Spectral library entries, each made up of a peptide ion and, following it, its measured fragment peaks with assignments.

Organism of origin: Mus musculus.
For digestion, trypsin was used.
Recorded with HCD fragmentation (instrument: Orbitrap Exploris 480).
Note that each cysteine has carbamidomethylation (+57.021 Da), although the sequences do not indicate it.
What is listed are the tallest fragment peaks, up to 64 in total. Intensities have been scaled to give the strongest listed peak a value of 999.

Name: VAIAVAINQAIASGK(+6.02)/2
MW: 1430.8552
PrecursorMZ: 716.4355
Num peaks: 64
110.071 343
120.081 470
123.081 65
129.103 158
130.066 74
133.086 78
135.123 233 y1-H2O
136.076 404
136.107 86 y1-NH3
143.118 291 a2
153.134 129 y1
157.134 146 internal AI-CO
159.093 87
171.113 575 b2
173.129 64
175.120 120
185.129 307 internal AI
210.155 129 y2
212.103 76
239.177 153
242.151 146 internal AVA
256.166 189 internal AIA
270.183 104
284.197 604 b3
297.188 233 y3
313.189 105 internal QAI
314.146 64 internal NQA
324.139 106
327.241 172 a4
341.219 192
355.233 598 b4
368.227 301 y4
412.258 115
426.264 148
427.233 96 internal AINQ
429.243 64
454.303 111 b5
481.314 188 y5
495.241 97
498.269 139
500.727 66
525.342 123 b6
552.349 153 y6
643.376 73
668.376 66
680.409 146 y7
698.387 66
764.425 64
794.447 463 y8
870.398 92
904.494 74
905.483 64
907.532 553 y9
918.493 67
961.551 67 y10-NH3
978.569 999 y10
989.489 128
1001.540 140
1017.473 124
1077.637 438 y11
1079.623 111
1118.516 112
1146.511 107
1148.683 419 y12
Est. probability: 99%

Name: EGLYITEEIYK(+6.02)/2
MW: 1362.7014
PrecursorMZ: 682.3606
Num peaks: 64
110.071 42
120.081 49
129.102 31
135.123 75 y1-H2O
136.076 999 imm(Y)
136.104 39 y1-NH3
141.066 27
143.119 30
153.133 91 y1
159.077 33 a2
169.061 110 b2-H2O
173.129 20
182.082 28
187.071 328 b2
215.140 25 internal IT
221.085 25
225.044 30
231.095 40
239.096 36
249.160 191 internal LY-CO
254.150 68
259.092 22 internal EE
272.160 45 a3
277.155 81 internal LY
282.145 56 b3-H2O
298.186 24 y2-H2O
299.062 22
300.155 243 b3
316.197 246 y2
326.171 23
334.175 30 internal GLY
359.029 25
360.140 181 internal TEE
372.177 23 internal EEI
378.200 20 internal YIT
417.213 98
429.090 23
429.280 97 y3
435.224 46 a4
445.213 93 b4-H2O
455.215 26
463.219 44 b4
473.224 179 internal ITEE
523.204 21
530.298 20
540.311 29 y4-H2O
558.322 132 y4
586.307 29
608.295 26
618.280 33
636.288 104
669.353 22 y5-H2O
687.366 132 y5
731.360 21
749.372 40
770.401 21 y6-H2O
787.421 38
788.415 715 y6
811.409 20
812.428 24
883.483 35 y7-H2O
900.491 21
901.498 450 y7
1064.564 311 y8
Est. probability: 99%

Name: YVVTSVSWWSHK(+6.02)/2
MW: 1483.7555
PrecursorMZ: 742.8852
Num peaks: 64
110.072 425 imm(H)
120.081 68
129.102 56
135.123 44 y1-H2O
136.076 590 imm(Y)
141.103 51
149.046 86
149.061 94
153.134 51 y1
167.055 74
169.134 131
173.129 89 internal VT-CO
175.119 60
186.124 96
197.128 107
201.123 118 internal VT
214.120 60
215.140 41
225.099 44 internal SH
226.120 94
233.081 42
233.132 290
235.145 999 a2
261.127 228
263.139 701 b2
270.144 62
272.180 53 y2-H2O
281.050 69
290.193 125 y2
299.061 173
301.059 55
326.172 69
359.030 79
362.208 95 b3
377.225 184 y3
390.168 201
402.708 46
530.272 60
532.281 45 b5-H2O
562.292 79 y9^2
563.303 171 y4
594.263 72
611.820 47 y10^2
649.344 43
679.354 43
740.407 323
749.391 133 y5
778.416 70
804.404 299
810.414 87
835.424 42
836.416 340 y6
892.475 48
923.984 42
934.488 47
935.486 200 y7
941.484 43
998.493 58
1022.517 362 y8
1105.545 60 y9-H2O
1123.566 566 y9
1134.609 60
1204.631 67 y10-H2O
1222.634 472 y10
Est. probability: 99%

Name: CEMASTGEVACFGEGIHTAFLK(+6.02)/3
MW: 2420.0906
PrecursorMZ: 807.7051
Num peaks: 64
110.072 54 imm(H)
120.081 233 imm(F)
133.043 390 a1
135.123 66 y1-H2O
136.106 64 y1-NH3
153.133 138 y1
159.077 45 internal AS
161.039 47
171.077 123
187.072 78 internal GE
199.053 72
199.073 172
203.086 47 internal MA
232.075 65 internal AC
262.086 540 a2
266.217 79 y2
286.139 73 internal GEV
288.118 97 internal TGE
290.081 999 b2
292.079 86
375.152 91 internal STGE
404.098 47
413.286 78 y3
421.121 505 b3
423.121 116
474.224 46
484.321 87 y4
492.156 144 b4
527.249 47
545.263 73
585.371 134 y5
693.346 61
693.859 55
722.430 247 y6
728.872 66 y13^2
813.386 65
848.288 55 b8-H2O
866.298 99 b8
871.943 58
886.518 52
887.526 56
892.537 242 y8
927.482 51
965.505 60
965.982 46
1021.586 62 y9
1067.024 48
1072.609 100
1073.566 116
1078.602 401 y10
1219.647 46
1220.650 63
1225.669 284 y11
1227.651 64
1304.620 50
1368.694 48
1380.697 70
1381.677 60
1385.706 268 y12
1438.726 48 y13-H2O
1451.719 70
1452.724 80
1456.742 287 y13
1555.807 66 y14
Est. probability: 99%